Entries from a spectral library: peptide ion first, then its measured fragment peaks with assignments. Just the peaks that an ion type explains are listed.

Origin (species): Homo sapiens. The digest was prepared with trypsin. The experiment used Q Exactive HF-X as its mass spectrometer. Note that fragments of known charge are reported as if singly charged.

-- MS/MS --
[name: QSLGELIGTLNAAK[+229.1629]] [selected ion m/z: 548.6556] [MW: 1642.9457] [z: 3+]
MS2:
101.071 ... 64 (a1);
102.055 ... 54 (imm E);
141.066 ... 62 (int. GT-H2O);
143.118 ... 33 (int. LG-CO);
158.093 ... 134 (int. NA-CO);
159.077 ... 60 (int. GT);
171.113 ... 59 (int. LG);
173.129 ... 28 (int. SL-CO);
183.113 ... 40 (int. SL-H2O);
186.088 ... 54 (int. NA);
187.072 ... 217 (int. GE);
187.144 ... 84 (int. TL-CO);
197.129 ... 33 (int. TL-H2O);
198.088 ... 89 (b2-H2O);
199.072 ... 34 (b2-NH3);
199.181 ... 46 (int. LI-CO);
201.124 ... 56 (int. SL);
215.140 ... 27 (int. TL);
216.099 ... 66 (b2);
227.176 ... 36 (int. LI);
228.135 ... 103 (int. LN);
230.171 ... 671 (tag ion);
300.156 ... 287 (int. LGE);
311.172 ... 70 (b3-H2O);
312.156 ... 89 (b3-NH3);
329.183 ... 62 (b3);
368.194 ... 56 (b4-H2O);
369.178 ... 150 (b4-NH3);
376.277 ... 1000 (y1);
386.204 ... 29 (b4);
387.189 ... 47 (int. SLGE);
413.240 ... 77 (int. LGEL);
430.288 ... 61 (y2-NH3);
447.314 ... 990 (y2);
497.237 ... 158 (b5-H2O);
498.218 ... 95 (b5-NH3);
515.248 ... 69 (b5);
518.351 ... 459 (y3);
600.341 ... 61 (a6);
610.323 ... 205 (b6-H2O);
615.368 ... 192 (y4-NH3);
628.332 ... 142 (b6);
632.395 ... 545 (y4);
728.453 ... 45 (y5-NH3);
745.479 ... 68 (y5);
886.521 ... 30 (y7-NH3)
ID confidence: confident